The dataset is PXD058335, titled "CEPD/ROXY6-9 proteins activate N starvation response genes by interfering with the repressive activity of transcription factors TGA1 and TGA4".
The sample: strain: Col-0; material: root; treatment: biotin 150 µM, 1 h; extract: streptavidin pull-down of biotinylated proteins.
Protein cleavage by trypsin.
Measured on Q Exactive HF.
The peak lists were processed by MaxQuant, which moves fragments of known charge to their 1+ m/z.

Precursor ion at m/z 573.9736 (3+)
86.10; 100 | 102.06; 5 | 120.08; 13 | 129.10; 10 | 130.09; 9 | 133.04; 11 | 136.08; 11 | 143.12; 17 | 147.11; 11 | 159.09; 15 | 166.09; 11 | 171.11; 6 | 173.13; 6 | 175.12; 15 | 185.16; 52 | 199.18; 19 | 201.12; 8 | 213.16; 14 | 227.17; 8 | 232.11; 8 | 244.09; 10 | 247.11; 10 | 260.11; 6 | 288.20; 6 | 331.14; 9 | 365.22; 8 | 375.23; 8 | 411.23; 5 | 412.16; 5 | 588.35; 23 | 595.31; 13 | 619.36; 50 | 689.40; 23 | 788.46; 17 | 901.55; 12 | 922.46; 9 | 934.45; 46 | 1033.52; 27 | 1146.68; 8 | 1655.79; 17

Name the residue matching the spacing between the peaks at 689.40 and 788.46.
Gap of 99.06 observed, consistent with residue mass 99.07 for valine (V).

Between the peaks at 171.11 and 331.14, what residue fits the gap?
The peaks are 160.03 apart, matching cysteine (C) with carbamidomethylation with residue mass 160.03.

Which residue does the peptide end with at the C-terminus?
Arginine [R].

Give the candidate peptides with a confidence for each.
GIC(+57.02)VLSGSGTVTNVSIR (high)

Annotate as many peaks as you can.
86.10  imm L/I
588.35  y5
689.40  y6
143.12  a2
788.46  y7
175.12  y1
133.04  imm C(cam)
331.14  b3
375.23  y3
288.20  y2
171.11  b2

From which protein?
AT-hook motif nuclear-localized protein 23 (AHL23, O23620), residues 136 to 152 (other genes whose proteins hold it: 1).